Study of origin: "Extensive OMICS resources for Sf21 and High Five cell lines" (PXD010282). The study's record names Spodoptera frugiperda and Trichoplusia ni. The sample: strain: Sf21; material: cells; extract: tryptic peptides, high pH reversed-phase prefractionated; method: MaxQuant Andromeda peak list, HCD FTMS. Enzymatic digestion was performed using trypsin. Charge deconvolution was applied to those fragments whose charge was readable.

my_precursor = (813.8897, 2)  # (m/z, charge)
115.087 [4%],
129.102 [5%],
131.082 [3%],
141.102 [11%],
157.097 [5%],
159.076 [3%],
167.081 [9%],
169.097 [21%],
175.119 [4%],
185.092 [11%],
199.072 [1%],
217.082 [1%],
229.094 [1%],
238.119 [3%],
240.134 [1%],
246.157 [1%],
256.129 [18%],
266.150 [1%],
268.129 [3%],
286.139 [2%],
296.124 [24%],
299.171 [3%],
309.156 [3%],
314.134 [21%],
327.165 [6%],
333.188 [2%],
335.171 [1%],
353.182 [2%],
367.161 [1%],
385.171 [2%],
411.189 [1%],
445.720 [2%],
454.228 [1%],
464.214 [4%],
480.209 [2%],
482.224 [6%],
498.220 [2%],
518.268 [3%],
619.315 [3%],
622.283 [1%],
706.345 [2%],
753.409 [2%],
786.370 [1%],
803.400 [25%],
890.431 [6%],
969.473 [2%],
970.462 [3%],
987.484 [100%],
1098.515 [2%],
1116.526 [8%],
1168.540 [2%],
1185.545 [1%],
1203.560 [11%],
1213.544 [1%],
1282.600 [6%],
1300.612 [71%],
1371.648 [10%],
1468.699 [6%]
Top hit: SAPAPSEPSPSTGQSAR (prob. 99%)
Molecular formula: C66H107N21O27 | Bond coverage: 14 of 16 | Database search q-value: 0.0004 | Precursor neutral mass: 1625.765 Da | Residues the ladder does not order: S1-A2, G13-Q14
Fragment matches:
a2 131.082
AP-CO internal 141.102
PS-CO internal 157.097
b2 159.076
PS-H2O internal 167.081
AP internal 169.097
y1 175.119
PS internal 185.092
SE-H2O internal 199.072
SE internal 217.082
b3-H2O 238.119
APA internal 240.134
y2 246.157
b3 256.129
PAP internal 266.150
PST-H2O internal 268.129
PST internal 286.139
PSE-H2O internal 296.124
a4 299.171
b4-H2O 309.156
PSE internal 314.134
b4 327.165
y3 333.188
PAPS internal 353.182
APSE internal 385.171
PSEP internal 411.189
y9 2+ 445.720
PAPSE internal 482.224
PSEPS internal 498.220
y5 518.268
y6 619.315
b7-H2O 622.283
y7 706.345
y8-NH3 786.370
y8 803.400
y9 890.431
y10-H2O 969.473
y10-NH3 970.462
y10 987.484
y11-H2O 1098.515
y11 1116.526
y12-H2O 1185.545
y12 1203.560
y13-H2O 1282.600
y13 1300.612
y14 1371.648
y15 1468.699